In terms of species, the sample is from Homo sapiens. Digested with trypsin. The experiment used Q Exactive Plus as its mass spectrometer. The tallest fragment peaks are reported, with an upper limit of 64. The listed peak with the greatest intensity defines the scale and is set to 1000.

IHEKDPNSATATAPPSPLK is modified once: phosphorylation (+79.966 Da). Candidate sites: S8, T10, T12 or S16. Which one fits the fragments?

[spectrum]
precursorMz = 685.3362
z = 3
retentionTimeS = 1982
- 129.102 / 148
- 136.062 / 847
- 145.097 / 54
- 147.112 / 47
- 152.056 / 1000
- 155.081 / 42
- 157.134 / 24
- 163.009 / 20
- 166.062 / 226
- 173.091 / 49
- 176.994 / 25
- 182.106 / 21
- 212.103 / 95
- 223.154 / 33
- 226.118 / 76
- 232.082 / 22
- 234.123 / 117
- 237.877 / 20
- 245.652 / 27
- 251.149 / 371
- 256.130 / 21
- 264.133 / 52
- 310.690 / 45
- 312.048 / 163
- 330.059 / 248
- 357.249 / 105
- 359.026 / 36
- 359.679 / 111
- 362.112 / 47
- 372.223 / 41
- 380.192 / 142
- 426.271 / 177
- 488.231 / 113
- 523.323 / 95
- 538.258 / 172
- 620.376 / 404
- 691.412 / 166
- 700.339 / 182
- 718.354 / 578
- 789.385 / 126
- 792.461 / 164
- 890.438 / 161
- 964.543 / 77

Checked against y6^2+ at 359.679, y6 at 718.354 and y7 at 789.385: S16 fits, no fit for T12. The assignment to S16 agrees with y6 at 718.354, y7 at 789.385 and y8 at 890.438, while the assignment to T10 does not. Ion(s) y6 at 718.354, y7 at 789.385 and y8 at 890.438: match for S16, no match for S8. IHEKDPNSATATAPPS[Phospho]PLK, modified at S16.

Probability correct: 0.99
Labelled peaks: 129.102 -> y1-18; 145.097 -> AT-28 internal; 147.112 -> y1; 155.081 -> AT-18 internal; 173.091 -> AT internal; 212.103 -> PN internal; 223.154 -> a2; 251.149 -> b2; 310.690 -> y6-98^2+; 357.249 -> y3; 359.679 -> y6^2+; 362.112 -> PPS[Phospho] internal; 380.192 -> b3; 426.271 -> y4-98; 488.231 -> b9-17^2+; 523.323 -> y5-98; 538.258 -> b10-18^2+; 620.376 -> y6-98; 691.412 -> y7-98; 700.339 -> y6-18; 718.354 -> y6; 789.385 -> y7; 792.461 -> y8-98; 890.438 -> y8; 964.543 -> y10-98